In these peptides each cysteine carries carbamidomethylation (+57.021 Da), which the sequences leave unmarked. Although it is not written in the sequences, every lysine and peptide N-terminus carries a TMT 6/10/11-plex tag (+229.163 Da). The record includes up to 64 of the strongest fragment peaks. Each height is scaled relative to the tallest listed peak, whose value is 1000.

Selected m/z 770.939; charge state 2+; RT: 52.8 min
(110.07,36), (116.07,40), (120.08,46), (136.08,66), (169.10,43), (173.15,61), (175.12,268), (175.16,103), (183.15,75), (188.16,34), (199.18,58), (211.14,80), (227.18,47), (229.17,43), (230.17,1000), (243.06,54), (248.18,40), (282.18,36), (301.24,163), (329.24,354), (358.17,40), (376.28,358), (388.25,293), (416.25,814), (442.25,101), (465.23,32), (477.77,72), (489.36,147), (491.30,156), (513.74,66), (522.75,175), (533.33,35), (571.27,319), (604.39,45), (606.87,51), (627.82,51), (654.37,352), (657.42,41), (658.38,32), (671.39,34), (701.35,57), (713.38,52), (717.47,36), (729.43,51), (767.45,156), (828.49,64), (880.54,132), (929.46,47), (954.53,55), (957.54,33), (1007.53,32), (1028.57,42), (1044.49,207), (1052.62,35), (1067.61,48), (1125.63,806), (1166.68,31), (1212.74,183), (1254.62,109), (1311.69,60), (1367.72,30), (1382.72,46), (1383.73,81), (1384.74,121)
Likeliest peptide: WPAEVAALVAER (very strong, 99%)
Molecular formula: C68[13C]4H114N17[15N]O19; Monoisotopic mass: 1539.8612 Da; Matched intensity: 43%; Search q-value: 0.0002
Peak annotations:
(110.07,36) ?, (116.07,40) ?, (120.08,46) ?, (136.08,66) ?, (169.10,43) ?, (173.15,61) ?, (175.12,268) y1, (175.16,103) ?, (183.15,75) ?, (188.16,34) ?, (199.18,58) ?, (211.14,80) ?, (227.18,47) ?, (229.17,43) ?, (230.17,1000) cleaved tag, (243.06,54) ?, (248.18,40) ?, (282.18,36) ?, (301.24,163) ?, (329.24,354) ?, (358.17,40) y3-NH3, (376.28,358) ?, (388.25,293) a1, (416.25,814) b1, (442.25,101) ?, (465.23,32) ?, (477.77,72) ?, (489.36,147) ?, (491.30,156) ?, (513.74,66) ?, (522.75,175) ?, (533.33,35) ?, (571.27,319) ?, (604.39,45) ?, (606.87,51) ?, (627.82,51) ?, (654.37,352) ?, (657.42,41) ?, (658.38,32) y6, (671.39,34) ?, (701.35,57) ?, (713.38,52) b4, (717.47,36) ?, (729.43,51) y7, (767.45,156) ?, (828.49,64) y8, (880.54,132) ?, (929.46,47) ?, (954.53,55) b7, (957.54,33) y9, (1007.53,32) ?, (1028.57,42) y10, (1044.49,207) ?, (1052.62,35) ?, (1067.61,48) b8, (1125.63,806) y11, (1166.68,31) b9, (1212.74,183) ?, (1254.62,109) ?, (1311.69,60) ?, (1367.72,30) ?, (1382.72,46) ?, (1383.73,81) ?, (1384.74,121) ?
Likely also present: VPGVEILDIK (2+, m/z 770.99): y1 376.28, y2 489.36, y3 604.39, y4 717.47, b8 1052.62, y9 1212.74

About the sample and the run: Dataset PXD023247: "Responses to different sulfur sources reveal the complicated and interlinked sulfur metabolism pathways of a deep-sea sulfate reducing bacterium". The biological source of the sample is Oceanidesulfovibrio marinus. Conditions of this sample: run type: fraction series; strain: CS1; material: cells. Enzyme: trypsin. Acquisition: HCD on Q Exactive Plus.